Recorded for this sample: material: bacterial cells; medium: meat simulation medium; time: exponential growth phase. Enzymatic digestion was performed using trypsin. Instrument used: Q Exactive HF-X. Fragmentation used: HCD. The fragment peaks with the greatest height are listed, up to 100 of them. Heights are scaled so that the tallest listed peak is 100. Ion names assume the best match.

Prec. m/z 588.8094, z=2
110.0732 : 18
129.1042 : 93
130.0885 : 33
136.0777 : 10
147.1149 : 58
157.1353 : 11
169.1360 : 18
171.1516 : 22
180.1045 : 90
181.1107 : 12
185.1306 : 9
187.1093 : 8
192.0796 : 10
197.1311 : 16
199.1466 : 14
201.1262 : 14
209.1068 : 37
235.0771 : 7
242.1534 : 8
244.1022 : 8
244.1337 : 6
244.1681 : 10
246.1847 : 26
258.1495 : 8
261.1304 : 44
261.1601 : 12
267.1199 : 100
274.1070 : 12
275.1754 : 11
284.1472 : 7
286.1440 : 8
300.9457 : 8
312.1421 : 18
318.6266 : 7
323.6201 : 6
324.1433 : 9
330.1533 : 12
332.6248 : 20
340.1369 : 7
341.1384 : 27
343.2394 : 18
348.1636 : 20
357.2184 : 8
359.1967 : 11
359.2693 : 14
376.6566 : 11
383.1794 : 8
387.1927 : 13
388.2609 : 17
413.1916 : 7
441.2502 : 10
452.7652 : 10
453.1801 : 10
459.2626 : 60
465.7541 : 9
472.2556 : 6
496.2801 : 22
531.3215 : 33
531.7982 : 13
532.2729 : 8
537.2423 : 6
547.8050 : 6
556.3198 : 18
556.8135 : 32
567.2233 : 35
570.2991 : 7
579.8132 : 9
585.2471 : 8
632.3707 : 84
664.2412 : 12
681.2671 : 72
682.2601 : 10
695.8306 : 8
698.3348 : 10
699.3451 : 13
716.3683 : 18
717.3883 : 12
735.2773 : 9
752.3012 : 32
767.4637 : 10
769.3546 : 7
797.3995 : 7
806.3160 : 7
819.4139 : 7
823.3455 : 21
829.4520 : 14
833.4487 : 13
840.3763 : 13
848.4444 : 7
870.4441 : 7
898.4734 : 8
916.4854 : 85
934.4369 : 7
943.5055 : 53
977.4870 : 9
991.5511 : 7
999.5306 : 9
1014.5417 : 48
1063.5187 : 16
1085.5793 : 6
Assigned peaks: y1 +K at 147.1149, y2 +N at 261.1601, y4 +PT at 459.2626, y6 +QE at 716.3683, y7 +L at 829.4520, y8 +S at 916.4854, y9 +M(ox) at 1063.5187, b2 +IM(ox) at 261.1304, b3 +S at 348.1636, y1-H2O at 129.1042, y1-NH3 at 130.0885, y2-NH3 at 244.1337, y4-H2O at 441.2502, y5-H2O at 570.2991, y5-NH3++ at 286.1440, y6-NH3 at 699.3451, y8-H2O at 898.4734, y9-CH4SO at 999.5306, b2-CH4SO at 197.1311, b3-H2O at 330.1533, b7-H2O at 797.3995
Candidate sequences:
* IM(ox)SLQEPTNK [firm, 99%]
Formula: C49H85N13O18S
Theoretical neutral mass: 1175.5856 Da
Precursor error: +15.8 ppm
Matched intensity: 29%
Bond coverage: 7 of 9
From protein: Tryptophan--tRNA ligase (trpS, A0AAW8RB29)
Location: 188-197
Observed mass: 1175.604 Da
Order taken from the database: Q5-E6, P7-T8